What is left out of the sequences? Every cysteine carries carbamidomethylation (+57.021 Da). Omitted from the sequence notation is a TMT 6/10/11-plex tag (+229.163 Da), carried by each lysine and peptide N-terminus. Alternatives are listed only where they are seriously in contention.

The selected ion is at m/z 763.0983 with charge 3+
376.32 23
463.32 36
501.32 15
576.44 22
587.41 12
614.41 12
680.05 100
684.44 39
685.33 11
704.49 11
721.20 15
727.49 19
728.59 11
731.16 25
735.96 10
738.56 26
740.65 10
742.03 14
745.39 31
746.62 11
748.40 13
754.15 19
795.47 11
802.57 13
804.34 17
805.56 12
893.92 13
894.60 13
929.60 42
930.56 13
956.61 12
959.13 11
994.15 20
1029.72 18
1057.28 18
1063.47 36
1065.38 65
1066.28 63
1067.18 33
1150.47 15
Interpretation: AAEILSDNIYRQPPNK
Certainty: very strong
Elemental formula: C96[13C]8H169N25[15N]2O30; Error: -0.3 ppm; Share of listed intensity explained: 43%; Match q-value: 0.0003; Species: Mus musculus; Precursor neutral mass: 2286.273 Da; Order taken from the database: A2-E3, S6-D7, N8-R11, P14-N15
Peak assignments:
* 376.32 = y1+
* 501.32 = b3+
* 587.41 = y3+
* 614.41 = b4+
* 680.05 = y9++
* 684.44 = y4+
* 685.33 = y4+ iso1
* 727.49 = b5+
* 728.59 = b5+ iso1
* 738.56 = b11++
* 795.47 = y5-NH3+
* 802.57 = b12++
* 893.92 = y13++
* 929.60 = b7+
* 930.56 = b7+ iso1
* 956.61 = b15++
* 994.15 = y15++

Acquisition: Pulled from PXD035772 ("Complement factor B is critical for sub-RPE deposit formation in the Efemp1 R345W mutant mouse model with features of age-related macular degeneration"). Origin (species): Mus musculus. The proteins underwent trypsin digestion. Acquisition details: instrument Orbitrap Fusion Lumos, fragmentation CID. The fragment scans are low resolution (about ±0.5 m/z).